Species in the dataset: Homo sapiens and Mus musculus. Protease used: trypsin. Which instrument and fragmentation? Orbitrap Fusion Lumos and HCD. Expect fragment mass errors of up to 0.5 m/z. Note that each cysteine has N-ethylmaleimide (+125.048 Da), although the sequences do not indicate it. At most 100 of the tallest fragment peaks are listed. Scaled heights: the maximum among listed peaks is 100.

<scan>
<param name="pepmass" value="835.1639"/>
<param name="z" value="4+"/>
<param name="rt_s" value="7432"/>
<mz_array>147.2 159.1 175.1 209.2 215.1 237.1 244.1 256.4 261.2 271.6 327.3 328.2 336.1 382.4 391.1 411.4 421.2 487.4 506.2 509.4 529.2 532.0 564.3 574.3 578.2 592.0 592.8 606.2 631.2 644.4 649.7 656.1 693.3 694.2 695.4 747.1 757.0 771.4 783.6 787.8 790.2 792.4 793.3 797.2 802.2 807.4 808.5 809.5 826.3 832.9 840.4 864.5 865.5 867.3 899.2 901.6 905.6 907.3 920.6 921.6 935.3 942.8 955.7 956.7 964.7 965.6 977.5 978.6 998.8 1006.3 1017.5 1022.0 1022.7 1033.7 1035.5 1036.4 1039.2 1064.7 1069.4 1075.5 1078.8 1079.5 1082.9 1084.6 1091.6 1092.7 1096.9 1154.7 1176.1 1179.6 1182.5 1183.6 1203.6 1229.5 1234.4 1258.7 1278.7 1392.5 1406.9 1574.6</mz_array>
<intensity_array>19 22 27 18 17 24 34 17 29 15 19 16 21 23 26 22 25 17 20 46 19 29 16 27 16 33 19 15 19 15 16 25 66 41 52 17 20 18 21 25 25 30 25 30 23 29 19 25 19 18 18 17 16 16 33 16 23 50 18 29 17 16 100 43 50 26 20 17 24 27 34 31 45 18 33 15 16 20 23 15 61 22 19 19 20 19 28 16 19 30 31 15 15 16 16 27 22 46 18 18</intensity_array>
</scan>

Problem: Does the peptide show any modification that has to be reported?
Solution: Yes. Reportable: oxidation on M10.

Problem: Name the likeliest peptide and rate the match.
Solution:
  HVVLDEVDQM[Oxidation]LDMGFADQVEEILSVAYKK, probability 99%

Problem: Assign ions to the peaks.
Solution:
- y1, 147.2
- y4, 509.4
- y6, 695.4
- y7, 808.5
- y8, 921.6
- y10, 1179.6
- y11, 1278.7
- y14^2+, 797.2
- y16^2+, 899.2
- y17^2+, 964.7
- y18^2+, 1022.0
- y19^2+, 1078.8
- b2, 237.1
- b3, 336.1
- b5, 564.3
- b6, 693.3
- b7, 792.4
- b8, 907.3
- b9, 1035.5
- b10, 1182.5
- b10^2+, 592.0
- b13^2+, 771.4
- b9-H2O, 1017.5
- b15-H2O^2+, 864.5
- a2, 209.2
- y3-NH3 or a4, 421.2
- b9 isotope, 1036.4
- b10 isotope, 1183.6